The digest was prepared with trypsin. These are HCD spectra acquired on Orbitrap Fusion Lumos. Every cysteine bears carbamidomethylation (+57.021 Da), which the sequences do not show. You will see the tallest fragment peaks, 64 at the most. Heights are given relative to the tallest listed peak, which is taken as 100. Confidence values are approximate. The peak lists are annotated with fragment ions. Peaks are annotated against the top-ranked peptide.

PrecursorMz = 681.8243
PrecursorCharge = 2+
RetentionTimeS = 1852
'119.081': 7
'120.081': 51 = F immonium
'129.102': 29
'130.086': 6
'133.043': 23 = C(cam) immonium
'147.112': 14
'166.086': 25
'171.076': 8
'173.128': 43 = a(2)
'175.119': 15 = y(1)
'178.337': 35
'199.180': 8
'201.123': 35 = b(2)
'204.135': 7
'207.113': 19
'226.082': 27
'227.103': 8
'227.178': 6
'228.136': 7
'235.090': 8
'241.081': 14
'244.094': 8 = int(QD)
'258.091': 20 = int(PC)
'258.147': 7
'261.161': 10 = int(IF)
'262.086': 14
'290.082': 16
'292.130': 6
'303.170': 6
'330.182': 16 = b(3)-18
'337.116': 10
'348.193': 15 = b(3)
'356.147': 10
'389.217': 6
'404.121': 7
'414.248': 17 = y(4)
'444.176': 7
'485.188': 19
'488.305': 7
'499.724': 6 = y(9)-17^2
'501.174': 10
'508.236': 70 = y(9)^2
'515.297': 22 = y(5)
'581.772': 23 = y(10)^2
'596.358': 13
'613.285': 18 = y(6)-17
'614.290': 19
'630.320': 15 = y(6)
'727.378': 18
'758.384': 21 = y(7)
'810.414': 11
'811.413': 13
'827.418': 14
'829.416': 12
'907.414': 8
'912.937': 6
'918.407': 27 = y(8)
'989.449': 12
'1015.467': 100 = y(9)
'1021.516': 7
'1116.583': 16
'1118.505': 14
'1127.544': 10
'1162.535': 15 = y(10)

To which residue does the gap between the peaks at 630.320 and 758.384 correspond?
Between the peaks lies a gap of 128.064, matching glutamine (Q), for which the residue mass is 128.059.

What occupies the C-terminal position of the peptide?
R (arginine).

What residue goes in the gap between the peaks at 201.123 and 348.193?
Peak-to-peak difference 147.070; matches phenylalanine (F), residue mass 147.068.

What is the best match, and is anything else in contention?
SIFPCQDTPAAR, high, 99%